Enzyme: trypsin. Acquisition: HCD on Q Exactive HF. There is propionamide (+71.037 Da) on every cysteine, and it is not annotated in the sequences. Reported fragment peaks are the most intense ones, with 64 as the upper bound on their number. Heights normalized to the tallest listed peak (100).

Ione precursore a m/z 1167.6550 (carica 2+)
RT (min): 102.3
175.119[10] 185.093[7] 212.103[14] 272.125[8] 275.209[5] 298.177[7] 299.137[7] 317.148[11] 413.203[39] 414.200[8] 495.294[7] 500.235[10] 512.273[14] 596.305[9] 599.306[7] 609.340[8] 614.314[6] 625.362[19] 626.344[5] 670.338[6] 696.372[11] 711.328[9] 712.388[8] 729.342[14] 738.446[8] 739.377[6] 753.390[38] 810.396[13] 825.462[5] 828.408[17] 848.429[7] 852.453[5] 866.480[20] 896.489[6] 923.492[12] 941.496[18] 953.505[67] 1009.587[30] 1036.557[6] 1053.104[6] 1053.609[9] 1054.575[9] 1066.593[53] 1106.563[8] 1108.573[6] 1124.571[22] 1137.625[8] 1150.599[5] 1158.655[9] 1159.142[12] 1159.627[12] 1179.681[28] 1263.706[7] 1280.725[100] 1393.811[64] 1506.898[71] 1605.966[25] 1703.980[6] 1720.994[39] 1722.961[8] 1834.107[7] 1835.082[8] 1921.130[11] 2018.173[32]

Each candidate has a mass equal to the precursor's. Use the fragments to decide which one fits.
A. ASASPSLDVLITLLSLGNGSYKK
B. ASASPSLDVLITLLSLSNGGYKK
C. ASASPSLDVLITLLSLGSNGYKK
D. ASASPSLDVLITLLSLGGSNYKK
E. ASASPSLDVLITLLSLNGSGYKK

ASASPSLDVLITLLSLGSNGYKK, choice C.

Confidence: near certain
Identified fragments: int. SP 185.09, b3-H2O+ 212.10, int. SPS 272.13, y2+ 275.21, int. PSL 298.18, b4-H2O+ 299.14, b4+ 317.15, int. PSLD 413.20, b5+ 414.20, y4+ 495.29, int. PSLDV 512.27, b7-H2O+ 596.31, y5+ 609.34, b7+ 614.31, int. PSLDVL 625.36, y6+ 696.37, b8-H2O+ 711.33, b8+ 729.34, y7+ 753.39, b9-H2O+ 810.40, b9+ 828.41, y8+ 866.48, b10-H2O+ 923.49, b10+ 941.50, y9+ 953.51, y19++ 1009.59, y20++ 1053.10, y20++ 13C 1053.61, b11+ 1054.58, y10+ 1066.59, b12-H2O+ 1137.63, precursor-H2O++ 1158.66, precursor-NH3++ 1159.14, y11+ 1179.68, y12-NH3+ 1263.71, y12+ 1280.73, y13+ 1393.81, y14+ 1506.90, y15+ 1605.97, y16-NH3+ 1703.98, y16+ 1720.99, y18+ 1921.13, y19+ 2018.17